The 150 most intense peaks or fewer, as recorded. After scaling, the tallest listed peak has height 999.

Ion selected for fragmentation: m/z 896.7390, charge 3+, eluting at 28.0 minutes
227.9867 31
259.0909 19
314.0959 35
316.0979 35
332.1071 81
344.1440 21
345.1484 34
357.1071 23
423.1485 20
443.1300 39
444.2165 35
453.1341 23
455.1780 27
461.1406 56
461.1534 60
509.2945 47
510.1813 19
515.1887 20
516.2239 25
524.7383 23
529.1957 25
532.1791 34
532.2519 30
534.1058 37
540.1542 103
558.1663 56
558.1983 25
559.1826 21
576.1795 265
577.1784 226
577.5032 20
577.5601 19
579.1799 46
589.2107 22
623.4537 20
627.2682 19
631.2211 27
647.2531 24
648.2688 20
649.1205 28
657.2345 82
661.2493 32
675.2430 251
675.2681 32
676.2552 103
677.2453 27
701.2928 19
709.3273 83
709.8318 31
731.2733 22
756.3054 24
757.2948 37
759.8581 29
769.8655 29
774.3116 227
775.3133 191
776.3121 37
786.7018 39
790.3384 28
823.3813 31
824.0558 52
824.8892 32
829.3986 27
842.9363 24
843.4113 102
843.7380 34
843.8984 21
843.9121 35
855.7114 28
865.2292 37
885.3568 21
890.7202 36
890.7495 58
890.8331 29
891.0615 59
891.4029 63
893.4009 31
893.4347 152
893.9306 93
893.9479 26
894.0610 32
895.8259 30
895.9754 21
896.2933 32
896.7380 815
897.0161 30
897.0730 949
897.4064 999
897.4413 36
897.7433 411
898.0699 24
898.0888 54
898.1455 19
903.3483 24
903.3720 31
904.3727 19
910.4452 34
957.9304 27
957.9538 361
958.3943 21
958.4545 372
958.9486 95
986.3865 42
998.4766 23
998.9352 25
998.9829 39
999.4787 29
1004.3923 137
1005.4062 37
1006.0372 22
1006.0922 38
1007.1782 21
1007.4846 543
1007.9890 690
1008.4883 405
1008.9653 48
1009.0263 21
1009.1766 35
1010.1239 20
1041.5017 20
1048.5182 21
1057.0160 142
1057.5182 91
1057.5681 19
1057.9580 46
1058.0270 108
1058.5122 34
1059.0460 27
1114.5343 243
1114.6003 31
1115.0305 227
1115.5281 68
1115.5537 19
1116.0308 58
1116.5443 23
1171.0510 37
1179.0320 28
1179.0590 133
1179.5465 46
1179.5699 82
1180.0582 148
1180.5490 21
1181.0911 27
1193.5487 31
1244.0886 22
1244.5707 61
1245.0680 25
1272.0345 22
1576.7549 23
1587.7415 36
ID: DSEEDVVETPAVSHDEHTH[Carbamidomethyl]QEIK - 30%; or DSEEDVVETPAVSHDEH[Carbamidomethyl]THQEIK - 25%; or DSEEDVVETPAVSHDEHTHQE[Carbamidomethyl]IK - 5%; or DSEEDVVETPAVSHDE[Carbamidomethyl]HTHQEIK - 5%
Too few site-determining ions to place the modification firmly.
Neutral mass: 2687.195 Da
Explained peaks for the leading candidate: 259.0909 -> EE internal, 314.0959 -> b3-H2O, 332.1071 -> b3, 344.1440 -> EDV internal, 461.1534 -> b4, 558.1663 -> b5-H2O, 576.1795 -> b5, 647.2531 -> a6, 657.2345 -> b6-H2O, 675.2430 -> b6, 709.3273 -> y11²⁺, 709.8318 -> y11²⁺ iso1, 756.3054 -> b7-H2O, 774.3116 -> b7, 775.3133 -> b7 iso1, 776.3121 -> b7 iso2, 885.3568 -> b8-H2O, 890.7495 -> p-H2O³⁺, 893.4347 -> y15²⁺, 893.9306 -> y15²⁺ iso1, 896.7380 -> p³⁺, 897.0730 -> p³⁺ iso1, 897.4064 -> p³⁺ iso2, 897.7433 -> p³⁺ iso3, 903.3483 -> b8, 957.9538 -> y16²⁺, 958.4545 -> y16²⁺ iso1, 958.9486 -> y16²⁺ iso2, 986.3865 -> b9-H2O, 998.4766 -> y17-H2O²⁺, 998.9829 -> y17-NH3²⁺, 999.4787 -> y17-NH3²⁺ iso1, 1004.3923 -> b9, 1007.4846 -> y17²⁺, 1007.9890 -> y17²⁺ iso1, 1008.4883 -> y17²⁺ iso2, 1048.5182 -> y18-NH3²⁺, 1057.0160 -> y18²⁺, 1057.5182 -> y18²⁺ iso1, 1058.0270 -> y18²⁺ iso2, 1114.5343 -> y19²⁺, 1115.0305 -> y19²⁺ iso1, 1115.5281 -> y19²⁺ iso2, 1116.0308 -> y19²⁺ iso3, 1179.0590 -> y20²⁺, 1179.5699 -> y20²⁺ iso1, 1193.5487 -> y9, 1587.7415 -> y13

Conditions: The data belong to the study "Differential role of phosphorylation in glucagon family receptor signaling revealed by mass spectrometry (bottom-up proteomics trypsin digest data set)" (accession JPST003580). Taxon: Homo sapiens. The sample: strain: FreeStyle 293-F; material: cells; treatment: biotinylated GCGR agonist; dose: 1 µM; time: 10 min. Proteolysis was carried out with trypsin.